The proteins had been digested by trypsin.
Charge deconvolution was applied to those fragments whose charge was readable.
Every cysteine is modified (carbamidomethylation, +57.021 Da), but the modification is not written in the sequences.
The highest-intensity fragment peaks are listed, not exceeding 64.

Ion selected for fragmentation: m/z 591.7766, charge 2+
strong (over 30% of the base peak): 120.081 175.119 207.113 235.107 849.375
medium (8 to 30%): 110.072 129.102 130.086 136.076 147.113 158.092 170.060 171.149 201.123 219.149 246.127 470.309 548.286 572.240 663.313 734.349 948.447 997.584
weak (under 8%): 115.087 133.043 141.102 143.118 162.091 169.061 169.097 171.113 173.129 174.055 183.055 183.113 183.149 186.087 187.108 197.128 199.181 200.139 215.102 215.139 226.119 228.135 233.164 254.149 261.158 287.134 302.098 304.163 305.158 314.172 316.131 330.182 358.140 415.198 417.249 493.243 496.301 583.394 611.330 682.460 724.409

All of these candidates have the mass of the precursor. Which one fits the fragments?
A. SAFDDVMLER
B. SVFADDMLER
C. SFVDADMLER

SFVDADMLER, candidate C.

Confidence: confident, 99%
Identified fragments: 120.081 (Imm-F); 158.092 (y1-NH3); 175.119 (y1); 187.108 (internal VD-CO); 207.113 (a2); 215.102 (internal VD); 235.107 (b2); 287.134 (y2-NH3); 302.098 (internal DAD); 304.163 (y2); 417.249 (y3); 548.286 (y4); 663.313 (y5); 734.349 (y6); 849.375 (y7); 948.447 (y8)